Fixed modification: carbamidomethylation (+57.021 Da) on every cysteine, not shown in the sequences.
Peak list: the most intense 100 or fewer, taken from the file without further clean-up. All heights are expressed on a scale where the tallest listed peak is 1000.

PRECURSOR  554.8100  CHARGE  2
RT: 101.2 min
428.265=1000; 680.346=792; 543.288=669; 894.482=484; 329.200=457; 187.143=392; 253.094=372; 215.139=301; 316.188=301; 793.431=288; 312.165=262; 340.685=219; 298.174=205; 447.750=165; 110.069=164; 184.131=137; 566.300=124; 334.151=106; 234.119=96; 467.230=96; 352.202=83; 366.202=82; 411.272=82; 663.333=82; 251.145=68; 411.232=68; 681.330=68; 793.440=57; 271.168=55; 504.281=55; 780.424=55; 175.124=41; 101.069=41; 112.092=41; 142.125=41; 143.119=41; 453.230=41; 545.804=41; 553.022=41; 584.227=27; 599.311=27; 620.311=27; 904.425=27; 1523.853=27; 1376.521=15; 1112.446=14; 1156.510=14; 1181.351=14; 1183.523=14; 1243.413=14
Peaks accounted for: 110.069 is immonium H, 187.143 is a(2), 215.139 is b(2), 253.094 is internal HD, 298.174 is b(3)-H2O, 312.165 is y(3)-NH3, 316.188 is b(3), 329.200 is y(3), 411.232 is y(4)-NH3, 428.265 is y(4), 447.750 is y(8)^2+, 504.281 is y(9)^2+, 543.288 is y(5), 545.804 is precursor-H2O^2+, 663.333 is b(6)-H2O, 680.346 is y(6), 780.424 is b(7), 793.431 is y(7), 894.482 is y(8)
Peptide candidates:
  TITLHDVPGR (very high, 99%)
Elemental formula: C48H81N15O15 | Monoisotopic mass: 1107.6037 Da | Mass error: +1.6 ppm | Cleavages seen: 7 of 9 | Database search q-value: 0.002 | Order not fixed by the main ion series: P8-R10

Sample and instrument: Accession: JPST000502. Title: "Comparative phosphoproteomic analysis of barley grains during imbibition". Embryos from imbibed half-grains were extracted in 8 M urea, digested with Lys-C and trypsin, and SDB-XC desalted. Phosphopeptides were enriched by HAMMOC titania tips and analysed by LC-MS/MS on a TripleTOF 5600. The sample: organism: Hordeum vulgare; strain: Golden Promise; material: embryo; extract: phosphopeptide enrichment (HAMMOC, titania). Digestion protease: trypsin. These spectra were measured on TripleTOF 5600.